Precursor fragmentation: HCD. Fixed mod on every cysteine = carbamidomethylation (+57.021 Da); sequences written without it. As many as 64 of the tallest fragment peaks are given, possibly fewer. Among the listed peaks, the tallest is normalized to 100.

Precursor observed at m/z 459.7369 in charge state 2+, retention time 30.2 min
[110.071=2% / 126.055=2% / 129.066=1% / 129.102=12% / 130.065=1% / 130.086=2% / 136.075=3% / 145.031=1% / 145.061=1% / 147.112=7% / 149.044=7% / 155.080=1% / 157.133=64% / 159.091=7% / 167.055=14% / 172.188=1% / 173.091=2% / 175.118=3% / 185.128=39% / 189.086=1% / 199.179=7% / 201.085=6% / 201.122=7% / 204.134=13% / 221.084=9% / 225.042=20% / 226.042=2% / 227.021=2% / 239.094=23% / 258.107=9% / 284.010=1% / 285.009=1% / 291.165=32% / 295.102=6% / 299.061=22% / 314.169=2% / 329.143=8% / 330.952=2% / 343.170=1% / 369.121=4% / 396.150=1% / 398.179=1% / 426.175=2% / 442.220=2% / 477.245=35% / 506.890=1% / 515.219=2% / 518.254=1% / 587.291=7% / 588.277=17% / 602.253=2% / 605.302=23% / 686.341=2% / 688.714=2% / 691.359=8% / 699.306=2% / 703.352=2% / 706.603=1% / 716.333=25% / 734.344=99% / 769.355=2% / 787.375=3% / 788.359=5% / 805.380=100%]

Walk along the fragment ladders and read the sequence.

Neutral precursor mass: 917.459 Da, from m/z 459.7369 at charge 2+.

For the y series, read from the C-terminus and start from water plus a proton (19.018):
y1 147.112: +128.094 = K
y2 204.134: +57.022 = G
y3 291.165: +87.031 = S
y4 477.245: +186.080 = W
y5 605.302: +128.057 = Q
y6 734.344: +129.042 = E
y7 805.380: +71.036 = A
Last y ion to whole peptide (MH+): 113.09 = L/I

Reading the b ions from the N-terminus, with a proton (1.007) as the start:
b2 185.128: +184.121 = a gap consistent with A + L/I
b3 314.169: +129.041 = E

The assignment is LAEQWSGK, and calculation gives its mass as 917.461 Da. The mass differences alone cannot distinguish L from I.

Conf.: high
Peaks accounted for: 129.102 (y1-H2O) | 130.086 (y1-NH3) | 145.061 (SG internal) | 147.112 (y1) | 157.133 (a2) | 159.091 (immonium W) | 173.091 (AE-CO internal) | 185.128 (b2) | 201.085 (AE internal) | 204.134 (y2) | 258.107 (EQ internal) | 291.165 (y3) | 314.169 (b3) | 329.143 (AEQ internal) | 477.245 (y4) | 515.219 (AEQW internal) | 587.291 (y5-H2O) | 588.277 (y5-NH3) | 605.302 (y5) | 716.333 (y6-H2O) | 734.344 (y6) | 787.375 (y7-H2O) | 788.359 (y7-NH3) | 805.380 (y7)